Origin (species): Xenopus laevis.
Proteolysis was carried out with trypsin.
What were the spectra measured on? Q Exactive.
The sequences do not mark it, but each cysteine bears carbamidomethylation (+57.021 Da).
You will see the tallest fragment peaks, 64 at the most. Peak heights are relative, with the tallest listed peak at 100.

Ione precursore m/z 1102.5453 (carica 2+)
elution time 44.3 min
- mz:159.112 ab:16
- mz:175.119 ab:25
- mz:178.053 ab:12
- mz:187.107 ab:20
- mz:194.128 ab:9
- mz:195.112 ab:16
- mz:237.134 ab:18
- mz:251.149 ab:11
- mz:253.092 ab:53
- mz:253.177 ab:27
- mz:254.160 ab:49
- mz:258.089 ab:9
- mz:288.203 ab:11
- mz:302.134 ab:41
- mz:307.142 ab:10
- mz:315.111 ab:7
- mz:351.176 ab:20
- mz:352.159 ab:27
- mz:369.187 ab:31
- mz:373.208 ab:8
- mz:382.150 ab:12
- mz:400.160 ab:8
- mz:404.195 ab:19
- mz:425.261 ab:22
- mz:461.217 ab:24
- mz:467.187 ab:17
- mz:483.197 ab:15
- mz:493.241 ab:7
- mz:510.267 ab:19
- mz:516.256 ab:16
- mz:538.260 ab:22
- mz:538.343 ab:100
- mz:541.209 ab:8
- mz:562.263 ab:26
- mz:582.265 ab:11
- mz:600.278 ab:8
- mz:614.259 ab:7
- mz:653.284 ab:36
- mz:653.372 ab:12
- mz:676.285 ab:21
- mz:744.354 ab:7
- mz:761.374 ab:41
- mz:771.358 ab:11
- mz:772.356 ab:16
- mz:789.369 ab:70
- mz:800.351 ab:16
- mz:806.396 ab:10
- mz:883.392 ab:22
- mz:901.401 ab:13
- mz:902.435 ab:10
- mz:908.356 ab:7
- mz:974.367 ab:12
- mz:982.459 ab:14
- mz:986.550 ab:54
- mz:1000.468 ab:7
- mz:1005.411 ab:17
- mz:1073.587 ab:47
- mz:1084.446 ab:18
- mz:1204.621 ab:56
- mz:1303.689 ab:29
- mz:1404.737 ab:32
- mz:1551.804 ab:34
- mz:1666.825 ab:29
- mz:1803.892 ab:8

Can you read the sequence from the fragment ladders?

Since the precursor at m/z 1102.5453 has charge 2+, its neutral mass is 2203.076 Da.

The y-ion series, read from the C-terminus, with a start of 19.018 (water plus a proton):
y1 175.119: +156.101 = R
y2 288.203: +113.084 = L/I
y3 425.261: +137.058 = H
y4 538.343: +113.082 = L/I
y5 653.372: +115.029 = D
y? 986.550: +333.178 = residues not identified by this step
y? 1073.587: +87.037 = S
y? 1204.621: +131.034 = M
y? 1303.689: +99.068 = V
y? 1404.737: +101.048 = T
y? 1551.804: +147.067 = F
y? 1666.825: +115.021 = D
y? 1803.892: +137.067 = H
Gap between the last y ion and the whole peptide (MH+): 400.19 = residues not identified by this step

Stepping through the b ions from the N-terminus, beginning from a proton (1.007):
b2 187.107: +186.100 = a gap that fits S + V (order open)
b3 302.134: +115.027 = D
b5 538.260: +236.126 = a gap that fits H + V (order open)
b6 653.284: +115.024 = D
b7 800.351: +147.067 = F
b8 901.401: +101.050 = T
b9 1000.468: +99.067 = V

The complement of y 1803.892 lies 99.06 from b 302.134: V

The steps fix [186.100]DVHDFTVMS[333.178]DLHLR, where a mass stands for residues that they leave open. Leu and Ile weigh the same, so both are written L.

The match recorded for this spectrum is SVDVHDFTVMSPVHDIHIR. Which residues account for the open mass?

SV accounts for the 186.100 gap (calc. 186.100).
PVH accounts for the 333.178 gap (calc. 333.180).
The peptide's calculated mass is 2203.084 Da.

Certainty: 0.99
Explained peaks:
* 175.119 = y1
* 288.203 = y2
* 425.261 = y3
* 538.343 = y4
* 653.372 = y5
* 986.550 = y8
* 1073.587 = y9
* 1204.621 = y10
* 1303.689 = y11
* 1404.737 = y12
* 1551.804 = y13
* 1666.825 = y14
* 1803.892 = y15
* 187.107 = b2
* 302.134 = b3
* 538.260 = b5
* 653.284 = b6
* 800.351 = b7
* 901.401 = b8
* 1000.468 = b9
* 883.392 = b8-H2O
* 982.459 = b9-H2O
* 159.112 = a2
* 510.267 = a5
* 772.356 = a7
* 237.134 = int VH
* 251.149 = int IH
* 253.092 = int HD
* 352.159 = int DVH
* 400.160 = int HDF
* 467.187 = int DVHD